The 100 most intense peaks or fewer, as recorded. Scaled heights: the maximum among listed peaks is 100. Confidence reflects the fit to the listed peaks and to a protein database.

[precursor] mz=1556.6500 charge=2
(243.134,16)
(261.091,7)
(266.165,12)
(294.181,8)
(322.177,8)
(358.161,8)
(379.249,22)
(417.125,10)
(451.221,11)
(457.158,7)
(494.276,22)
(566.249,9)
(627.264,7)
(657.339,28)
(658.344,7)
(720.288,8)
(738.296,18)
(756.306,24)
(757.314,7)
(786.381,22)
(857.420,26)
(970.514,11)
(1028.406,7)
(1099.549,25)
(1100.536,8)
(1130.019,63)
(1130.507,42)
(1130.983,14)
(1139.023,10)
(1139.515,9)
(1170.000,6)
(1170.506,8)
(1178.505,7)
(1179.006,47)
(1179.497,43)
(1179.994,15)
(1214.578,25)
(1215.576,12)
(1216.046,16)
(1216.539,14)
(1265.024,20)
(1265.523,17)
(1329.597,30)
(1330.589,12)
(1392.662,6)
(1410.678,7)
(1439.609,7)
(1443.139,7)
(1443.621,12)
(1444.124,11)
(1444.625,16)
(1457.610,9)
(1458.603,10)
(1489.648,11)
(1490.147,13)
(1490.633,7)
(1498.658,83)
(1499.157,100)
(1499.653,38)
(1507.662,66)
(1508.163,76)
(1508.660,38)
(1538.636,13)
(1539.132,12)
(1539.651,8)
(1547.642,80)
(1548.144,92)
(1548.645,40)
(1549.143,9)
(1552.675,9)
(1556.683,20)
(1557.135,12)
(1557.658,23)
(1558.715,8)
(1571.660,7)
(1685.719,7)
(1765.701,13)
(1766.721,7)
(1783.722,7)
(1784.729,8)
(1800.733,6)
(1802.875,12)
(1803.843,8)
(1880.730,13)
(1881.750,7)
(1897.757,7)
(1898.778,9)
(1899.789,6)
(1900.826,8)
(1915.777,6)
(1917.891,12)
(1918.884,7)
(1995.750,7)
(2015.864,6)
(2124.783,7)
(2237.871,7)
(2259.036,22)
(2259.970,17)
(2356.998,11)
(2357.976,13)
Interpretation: EPLEDGDPEDDR[+6.0201]T[+79.9663]LDDDELAEYDLDK[+4.0251] (prob. 0.99)
Explained intensity: 66%
Cleavages seen: 16 of 25
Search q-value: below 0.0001
Protein: Periodic tryptophan protein 1 homolog (PWP1, Q13610)
Observed mass: 3111.285 Da
Ion assignments: 266.165: y2, 379.249: y3, 494.276: y4, 657.339: y5, 786.381: y6, 857.420: y7, 970.514: y8, 1099.549: y9, 1214.578: y10, 1329.597: y11, 1900.826: y15, 2015.864: y16, 2259.970: y18, 2356.998: y19, 1179.006: y19++, 1265.024: y21++, 1443.621: y24++, 756.306: b7, 1783.722: b15, 1802.875: y15-H3PO4, 1917.891: y16-H3PO4, 2259.036: y19-H3PO4, 1130.019: y19-H3PO4++, 1170.000: y19-H2O++, 1216.046: y21-H3PO4++, 1443.139: y25-H3PO4++, 322.177: b3-H2O, 451.221: b4-H2O, 566.249: b5-H2O, 738.296: b7-H2O, 1457.610: b13-H3PO4, 1685.719: b15-H3PO4, 1765.701: b15-H2O, 1800.733: b16-H3PO4, 1880.730: b16-H2O, 1915.777: b17-H3PO4, 1995.750: b17-H2O, 2124.783: b18-H2O, 2237.871: b19-H2O, 1507.662: precursor-H3PO4++, 1547.642: precursor-H2O++, 243.134: int(LE), 358.161: int(LED), 417.125: int(EDGD), 457.158: int(DPED), 627.264: int(PLEDGD), 658.344: y5 iso1, 757.314: b7 iso1, 1170.506: y19-H2O++ iso1, 1215.576: y10 iso1, 1216.539: y21-H3PO4++ iso1, 1265.523: y21++ iso1, 1330.589: y11 iso1, 1444.124: y24++ iso1, 1444.625: y24++ iso2, 1458.603: b13-H3PO4 iso1, 1508.163: precursor-H3PO4++ iso1, 1508.660: precursor-H3PO4++ iso2, 1548.144: precursor-H2O++ iso1, 1548.645: precursor-H2O++ iso2, 1549.143: precursor-H2O++ iso3, 1784.729: b15 iso1, 1918.884: y16-H3PO4 iso1

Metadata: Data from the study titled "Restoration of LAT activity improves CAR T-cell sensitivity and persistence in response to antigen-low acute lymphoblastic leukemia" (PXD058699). Taxonomy: Homo sapiens. The sample: strain: Jurkat (CD22BBz CAR clone) co-incubated with NALM6; material: cells; time: 15 min co-incubation; extract: phosphopeptides (TiO2 and Fe-NTA enrichment); fraction: high pH fraction 5. The peptides come from proteins digested with trypsin. Data were collected with HCD fragmentation on Q Exactive HF-X.